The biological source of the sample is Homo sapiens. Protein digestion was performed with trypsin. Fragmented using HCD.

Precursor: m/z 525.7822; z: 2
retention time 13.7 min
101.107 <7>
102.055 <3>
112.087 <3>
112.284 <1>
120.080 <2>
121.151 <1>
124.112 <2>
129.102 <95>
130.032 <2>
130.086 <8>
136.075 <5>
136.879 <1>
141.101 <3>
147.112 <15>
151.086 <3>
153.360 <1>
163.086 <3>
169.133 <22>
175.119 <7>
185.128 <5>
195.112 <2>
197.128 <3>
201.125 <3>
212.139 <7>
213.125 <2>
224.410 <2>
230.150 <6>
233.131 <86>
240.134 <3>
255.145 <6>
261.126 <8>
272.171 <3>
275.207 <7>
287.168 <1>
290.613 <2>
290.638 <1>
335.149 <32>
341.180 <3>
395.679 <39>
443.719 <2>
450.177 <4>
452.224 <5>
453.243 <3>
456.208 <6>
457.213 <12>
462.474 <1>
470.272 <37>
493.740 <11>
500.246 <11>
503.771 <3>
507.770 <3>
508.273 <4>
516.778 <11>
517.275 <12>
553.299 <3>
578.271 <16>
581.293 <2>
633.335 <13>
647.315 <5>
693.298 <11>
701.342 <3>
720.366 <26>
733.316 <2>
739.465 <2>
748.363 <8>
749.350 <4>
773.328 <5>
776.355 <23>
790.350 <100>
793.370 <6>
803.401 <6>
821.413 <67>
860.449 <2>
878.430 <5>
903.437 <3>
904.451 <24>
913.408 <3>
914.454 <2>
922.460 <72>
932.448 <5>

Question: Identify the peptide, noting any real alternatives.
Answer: KTTSYPTPR
Reliability: very high, 99%
Alternatives: none

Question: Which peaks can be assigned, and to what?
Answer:
m/z 922.46: y8+
m/z 821.41: y7+
m/z 470.27: y4+
m/z 720.37: y6+
m/z 904.45: y8-H2O+
m/z 633.34: y5+
m/z 517.28: prec-H2O++ isotope
m/z 516.78: prec-H2O++
m/z 101.11: a1+
m/z 175.12: y1+
m/z 212.14: b2-H2O+
m/z 230.15: b2+
m/z 255.15: y2-NH3+
m/z 803.40: y7-H2O+
m/z 136.08: imm. Y
m/z 453.24: y4-NH3+
m/z 272.17: y2+
m/z 553.30: a5+
m/z 112.09: imm. R-NH3
m/z 213.13: b2-NH3+
m/z 581.29: b5+

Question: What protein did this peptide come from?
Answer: Claudin-1 (CLDN1, O95832), residues 189 to 197.

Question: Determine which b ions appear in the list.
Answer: b2 and b5.

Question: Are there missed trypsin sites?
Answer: Cleavage did not occur after K1; the total is 1.

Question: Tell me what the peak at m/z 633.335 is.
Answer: The m/z 633.335 peak is y5+, meaning the last 5 residues (YPTPR), charge 1+.